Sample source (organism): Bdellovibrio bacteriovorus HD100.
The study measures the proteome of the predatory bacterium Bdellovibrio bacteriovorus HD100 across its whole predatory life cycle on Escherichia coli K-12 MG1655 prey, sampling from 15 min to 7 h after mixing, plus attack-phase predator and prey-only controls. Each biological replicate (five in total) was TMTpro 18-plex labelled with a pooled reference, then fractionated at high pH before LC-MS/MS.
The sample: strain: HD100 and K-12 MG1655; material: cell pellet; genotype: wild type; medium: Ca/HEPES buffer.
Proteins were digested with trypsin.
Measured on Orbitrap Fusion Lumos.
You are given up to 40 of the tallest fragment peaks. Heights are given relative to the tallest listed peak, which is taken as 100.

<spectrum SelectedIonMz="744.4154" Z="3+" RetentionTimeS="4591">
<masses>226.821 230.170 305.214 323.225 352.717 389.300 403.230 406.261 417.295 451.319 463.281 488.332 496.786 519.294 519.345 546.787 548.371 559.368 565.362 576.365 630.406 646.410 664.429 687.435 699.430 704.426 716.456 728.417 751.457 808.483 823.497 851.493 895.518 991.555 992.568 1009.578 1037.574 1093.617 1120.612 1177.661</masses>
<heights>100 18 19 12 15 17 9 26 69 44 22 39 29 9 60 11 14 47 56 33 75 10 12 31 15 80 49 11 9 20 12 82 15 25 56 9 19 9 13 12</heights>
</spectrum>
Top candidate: [+304.2071]-TGIQFWTTPSGSVNK[+304.2071]
Confidence: 0.99
Lower-ranked matches: -
PTMs: a TMTpro tag on the N-terminus and a TMTpro tag on K15
Elemental formula: C89[13C]14H161N21[15N]4O29
Calculated mass: 2230.2243 Da
Mass error: +0.0 ppm
Protein match: Cell wall surface anchor family protein (Bd0705, Q6MPY3)
Precursor neutral mass: 2230.224 Da
Explained peaks: 851.493 = b5; 704.426 = b4; 565.362 = y2; 992.568 = y7; 451.319 = y1; 576.365 = b3; 496.786 = y7^2; 406.261 = b1; 463.281 = b2; 808.483 = y5; 1037.574 = b6; 305.214 = cleaved tag; 895.518 = y6; 548.371 = a3; 1120.612 = b7-18; 664.429 = y3; 823.497 = a5; 751.457 = y4; 1009.578 = a6; 1093.617 = y8